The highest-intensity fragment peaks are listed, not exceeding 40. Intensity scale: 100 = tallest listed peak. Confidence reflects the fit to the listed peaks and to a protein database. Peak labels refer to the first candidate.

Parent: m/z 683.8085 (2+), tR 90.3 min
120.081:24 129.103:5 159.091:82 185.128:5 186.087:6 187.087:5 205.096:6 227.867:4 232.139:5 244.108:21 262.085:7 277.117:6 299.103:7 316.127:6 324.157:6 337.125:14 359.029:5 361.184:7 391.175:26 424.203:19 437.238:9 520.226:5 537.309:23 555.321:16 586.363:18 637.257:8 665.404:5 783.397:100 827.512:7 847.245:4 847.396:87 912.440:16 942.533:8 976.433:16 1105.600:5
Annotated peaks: immonium F 120.081, immonium W 159.091, b2-18 187.087, b2 205.096, y2 232.139, int. GW 244.108, int. WE 316.127, y3 361.184, b3 391.175, y7^2 424.203, b4 520.226, y5 637.257, y7-64 783.397, y7 847.396, y8-64 912.440, y8 976.433
Candidates:
1. FGWEPIM(+15.99)EEGR | 99%
Chemical formula: C61H87N15O19S
Error: +0.1 ppm
Explained intensity: 73%
Backbone bonds with an ion: 6 of 10
Protein: Glutamate--cysteine ligase (CHLRE_02g077100v5, A8IA77)
Location: 100-110
Taxon: Chlamydomonas reinhardtii
Observed mass: 1365.602 Da
Order not fixed by the main ion series: F1-G2, P5-I6, M7-E8, G10-R11

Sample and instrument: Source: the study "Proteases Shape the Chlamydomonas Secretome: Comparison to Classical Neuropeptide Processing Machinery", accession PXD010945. Material from Chlamydomonas reinhardtii was analysed. Sample conditions: material: soluble secretome of mating gametes; extract: SDS-PAGE gel slice, tryptic digest. Digestion enzyme: trypsin. MS instrument: Orbitrap Fusion.